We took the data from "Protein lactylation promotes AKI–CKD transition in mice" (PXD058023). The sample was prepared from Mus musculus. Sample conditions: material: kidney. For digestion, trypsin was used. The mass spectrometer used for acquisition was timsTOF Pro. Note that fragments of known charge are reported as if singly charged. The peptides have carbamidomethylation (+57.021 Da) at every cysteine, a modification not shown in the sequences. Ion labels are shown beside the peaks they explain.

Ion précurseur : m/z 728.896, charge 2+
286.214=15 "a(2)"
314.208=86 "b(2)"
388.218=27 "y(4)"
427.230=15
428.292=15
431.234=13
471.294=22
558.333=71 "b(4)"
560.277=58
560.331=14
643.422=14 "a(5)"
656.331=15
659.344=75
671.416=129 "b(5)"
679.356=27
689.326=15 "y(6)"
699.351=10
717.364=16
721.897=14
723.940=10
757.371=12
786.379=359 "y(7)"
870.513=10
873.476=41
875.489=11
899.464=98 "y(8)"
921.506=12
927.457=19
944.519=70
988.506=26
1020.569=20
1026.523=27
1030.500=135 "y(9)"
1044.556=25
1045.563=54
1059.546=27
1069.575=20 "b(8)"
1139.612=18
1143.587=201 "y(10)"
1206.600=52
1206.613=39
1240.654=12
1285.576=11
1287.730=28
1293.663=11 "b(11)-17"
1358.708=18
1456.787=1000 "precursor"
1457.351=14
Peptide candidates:
1) VK(+86.04)IMLPWDPSGK (good, 90%)
PTMs: hydroxyisobutyrylation on K2
Calculated mass: 1455.7796 Da
Bond coverage: 6 of 11
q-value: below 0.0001
Protein's organism: Mus musculus
Order taken from the database: V1-K2, W7-D8, P9-K12